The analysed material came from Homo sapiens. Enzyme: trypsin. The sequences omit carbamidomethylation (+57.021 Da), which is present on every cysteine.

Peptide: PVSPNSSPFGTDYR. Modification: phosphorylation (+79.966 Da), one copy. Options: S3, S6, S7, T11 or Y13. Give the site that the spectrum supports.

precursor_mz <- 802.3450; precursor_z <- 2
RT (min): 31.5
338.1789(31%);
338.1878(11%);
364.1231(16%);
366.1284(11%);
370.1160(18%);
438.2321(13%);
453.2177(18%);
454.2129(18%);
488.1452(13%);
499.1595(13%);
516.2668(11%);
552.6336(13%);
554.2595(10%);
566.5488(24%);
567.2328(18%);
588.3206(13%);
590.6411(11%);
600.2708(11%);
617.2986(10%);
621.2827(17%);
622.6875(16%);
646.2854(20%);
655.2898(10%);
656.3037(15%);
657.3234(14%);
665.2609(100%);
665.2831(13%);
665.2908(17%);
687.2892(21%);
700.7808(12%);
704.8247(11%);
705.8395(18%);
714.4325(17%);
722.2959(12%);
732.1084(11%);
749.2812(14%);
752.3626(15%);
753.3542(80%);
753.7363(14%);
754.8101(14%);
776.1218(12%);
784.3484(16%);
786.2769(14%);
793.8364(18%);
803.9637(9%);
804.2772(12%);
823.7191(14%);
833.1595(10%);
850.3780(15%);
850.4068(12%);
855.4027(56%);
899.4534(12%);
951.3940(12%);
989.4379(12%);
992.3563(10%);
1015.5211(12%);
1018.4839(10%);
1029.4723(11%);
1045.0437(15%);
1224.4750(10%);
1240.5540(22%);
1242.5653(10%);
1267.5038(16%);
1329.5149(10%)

What is seen for b3+ at 364.1231, y9+ at 1029.4723 and y11+ at 1240.5540 fits S3 and does not fit S6. Looking at b3+ at 364.1231, y9+ at 1029.4723 and y11+ at 1240.5540, the match is with S3, not with S7. On the basis of b3+ at 364.1231, y7+ at 855.4027 and y11+ at 1240.5540, the site that fits is S3, not T11. S3 is the site: PVS(ph)PNSSPFGTDYR.

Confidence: 0.98
Fragment matches: {"753.35": "precursor-H3PO4++", "855.40": "y7+", "338.18": "y2+", "1240.55": "y11+", "453.22": "y3+", "793.84": "precursor-NH3++", "364.12": "b3+", "749.28": "b7+", "704.82": "y13-H3PO4++", "1029.47": "y9+", "655.29": "y12-H3PO4++", "554.26": "y4+"}